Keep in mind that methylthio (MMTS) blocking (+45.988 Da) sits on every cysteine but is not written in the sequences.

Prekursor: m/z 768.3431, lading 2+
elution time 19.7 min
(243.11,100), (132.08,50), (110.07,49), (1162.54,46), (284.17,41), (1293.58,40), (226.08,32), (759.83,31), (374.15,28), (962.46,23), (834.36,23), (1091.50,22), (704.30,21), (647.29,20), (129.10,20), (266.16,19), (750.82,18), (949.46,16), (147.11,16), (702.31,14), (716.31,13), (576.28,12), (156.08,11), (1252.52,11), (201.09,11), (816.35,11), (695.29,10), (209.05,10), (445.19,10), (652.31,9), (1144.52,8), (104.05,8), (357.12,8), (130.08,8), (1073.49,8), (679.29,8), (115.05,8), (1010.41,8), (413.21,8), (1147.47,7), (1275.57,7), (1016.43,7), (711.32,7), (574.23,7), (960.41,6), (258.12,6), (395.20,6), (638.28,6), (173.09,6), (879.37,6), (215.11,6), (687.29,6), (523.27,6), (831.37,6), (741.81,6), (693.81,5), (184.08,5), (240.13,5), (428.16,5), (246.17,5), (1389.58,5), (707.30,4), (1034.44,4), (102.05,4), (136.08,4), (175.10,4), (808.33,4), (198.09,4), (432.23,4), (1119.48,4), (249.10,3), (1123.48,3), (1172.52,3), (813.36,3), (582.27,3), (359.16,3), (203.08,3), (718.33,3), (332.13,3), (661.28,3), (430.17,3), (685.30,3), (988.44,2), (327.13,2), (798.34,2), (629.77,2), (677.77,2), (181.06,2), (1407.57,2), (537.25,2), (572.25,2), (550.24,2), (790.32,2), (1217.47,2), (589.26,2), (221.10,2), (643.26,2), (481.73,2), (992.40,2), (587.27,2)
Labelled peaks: [(147.11, "y1"), (284.17, "y2"), (413.21, "y3"), (576.28, "y4"), (834.36, "y6"), (962.46, "y7"), (481.73, "y7^2"), (1091.50, "y8"), (1162.54, "y9"), (1293.58, "y10"), (647.29, "y10^2"), (711.32, "y11^2"), (243.11, "b2"), (374.15, "b3"), (445.19, "b4"), (574.23, "b5"), (831.37, "b7"), (960.41, "b8"), (1123.48, "b9"), (1252.52, "b10"), (1389.58, "b11"), (695.29, "b11^2"), (266.16, "y2-18"), (395.20, "y3-18"), (816.35, "y6-18"), (1073.49, "y8-18"), (537.25, "y8-18^2"), (1144.52, "y9-18"), (1275.57, "y10-18"), (226.08, "b2-17"), (357.12, "b3-17"), (428.16, "b4-17"), (685.30, "b6-17"), (813.36, "b7-18"), (215.11, "a2"), (759.83, "prec-17^2"), (173.09, "internal AE-28"), (201.09, "internal AE"), (203.08, "internal MA"), (332.13, "internal MAE"), (430.17, "internal YEH"), (102.05, "Imm-E"), (104.05, "Imm-M"), (110.07, "Imm-H"), (136.08, "Imm-Y")]
Sequence: NQMAEKEEYEHK
Assignment confidence: high
PTMs: none | Chemical formula: C64H98N18O24S | Monoisotopic mass: 1534.6722 Da | Error: -0.4 ppm | Explained intensity: 65% | Bond coverage: 11 of 11 | Measured neutral mass: 1534.672 Da | Stretches of unproven order: none

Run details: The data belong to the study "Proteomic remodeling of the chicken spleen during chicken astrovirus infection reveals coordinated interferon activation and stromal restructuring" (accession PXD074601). The sample was obtained from Gallus gallus. Conditions of this sample: strain: specific-pathogen-free White Leghorn; material: spleen; time: 4 days post-infection. Proteolysis: trypsin. Mass spectrometer used: Q Exactive.